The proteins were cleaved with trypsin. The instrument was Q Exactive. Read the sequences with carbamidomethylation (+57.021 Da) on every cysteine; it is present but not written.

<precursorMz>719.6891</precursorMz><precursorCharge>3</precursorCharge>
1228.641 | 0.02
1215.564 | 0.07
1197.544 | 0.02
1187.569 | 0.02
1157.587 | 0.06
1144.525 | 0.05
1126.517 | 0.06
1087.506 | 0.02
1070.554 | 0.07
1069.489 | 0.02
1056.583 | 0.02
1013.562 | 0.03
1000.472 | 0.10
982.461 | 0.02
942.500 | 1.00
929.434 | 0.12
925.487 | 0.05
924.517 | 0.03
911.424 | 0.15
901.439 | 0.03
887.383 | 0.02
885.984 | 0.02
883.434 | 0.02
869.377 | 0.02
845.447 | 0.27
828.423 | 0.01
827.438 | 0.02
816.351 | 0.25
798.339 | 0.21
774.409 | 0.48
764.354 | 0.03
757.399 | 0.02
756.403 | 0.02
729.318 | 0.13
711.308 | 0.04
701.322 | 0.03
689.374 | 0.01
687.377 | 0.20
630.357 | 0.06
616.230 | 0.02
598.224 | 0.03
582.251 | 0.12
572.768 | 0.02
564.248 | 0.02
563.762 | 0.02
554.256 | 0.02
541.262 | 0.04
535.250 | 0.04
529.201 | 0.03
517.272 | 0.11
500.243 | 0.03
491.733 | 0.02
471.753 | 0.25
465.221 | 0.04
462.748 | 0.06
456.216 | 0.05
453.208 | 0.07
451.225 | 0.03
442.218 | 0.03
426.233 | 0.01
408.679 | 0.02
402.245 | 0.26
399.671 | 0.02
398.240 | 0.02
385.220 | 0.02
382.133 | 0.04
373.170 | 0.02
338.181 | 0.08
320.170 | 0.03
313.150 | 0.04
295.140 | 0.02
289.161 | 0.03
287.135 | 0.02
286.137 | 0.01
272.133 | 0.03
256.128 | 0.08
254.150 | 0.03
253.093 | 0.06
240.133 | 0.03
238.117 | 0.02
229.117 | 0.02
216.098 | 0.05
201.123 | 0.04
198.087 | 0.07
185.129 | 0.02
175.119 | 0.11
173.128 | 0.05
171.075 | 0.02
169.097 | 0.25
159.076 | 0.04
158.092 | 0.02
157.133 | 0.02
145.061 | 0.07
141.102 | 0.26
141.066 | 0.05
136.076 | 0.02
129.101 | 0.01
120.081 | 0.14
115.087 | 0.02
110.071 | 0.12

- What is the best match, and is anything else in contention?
  SLHDEFSLASGAPASGIDLNR (0.99)

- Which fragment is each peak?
  y9	942.500
y7	774.409
y8	845.447
internal AP-CO	141.102
y3	402.245
y9^2	471.753
b7	816.351
internal AP	169.097
b7-H2O	798.339
y6	687.377
b8-H2O	911.424
immonium F	120.081
b6	729.318
b8	929.434
b5	582.251
immonium H	110.071
y4	517.272
y1	175.119
b9	1000.472
b3	338.181
internal PAS	256.128
b4	453.208
internal ASG-H2O	198.087
y11	1070.554
b12	1215.564
internal SG	145.061
internal HD	253.093
y12	1157.587
y9-H2O^2	462.748
y5	630.357
b11-H2O	1126.517
a2	173.128
b11	1144.525
internal ASG	216.098
b8-H2O^2	456.216
internal AS-H2O	141.066
internal SGAP	313.150
b2	201.123
internal HDE	382.133
internal PASGID	541.262
b10-H2O^2	535.250
b8^2	465.221
b6-H2O	711.308
internal AS	159.076
y2	289.161
a6	701.322
y18-H2O^2	901.439
b3-H2O	320.170
y2-NH3	272.133
y4-NH3	500.243
internal HDEF	529.201
b16^2	764.354
internal APA	240.133
internal SGID	373.170
b11-H2O^2	563.762
b9-H2O	982.461
y8-H2O	827.438
y1-NH3	158.092
internal LA	185.129
internal LA-CO	157.133
b10	1087.506
b9-H2O^2	491.733
b12-H2O	1197.544
b7-H2O^2	399.671
internal ASGA	287.135
b7^2	408.679
y7-H2O	756.403
y3-NH3	385.220
internal ID	229.117
b10-H2O	1069.489
a12	1187.569
b11^2	572.768
a5	554.256
internal PAS-H2O	238.117
internal PASGI	426.233
y8-NH3	828.423
internal GID	286.137

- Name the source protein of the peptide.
  Aspartyl/glutamyl-tRNA(Asn/Gln) amidotransferase subunit B (gatB, Q7WEV0), residues 130 to 150.

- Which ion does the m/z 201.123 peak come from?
  m/z 201.123 is identified as b2, representing the first 2 residues (SL), charge 1+.

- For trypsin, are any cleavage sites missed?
  Zero.

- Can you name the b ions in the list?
  b2, b3, b4, b5, b6, b7, b8, b9, b10, b11, b12 and b16.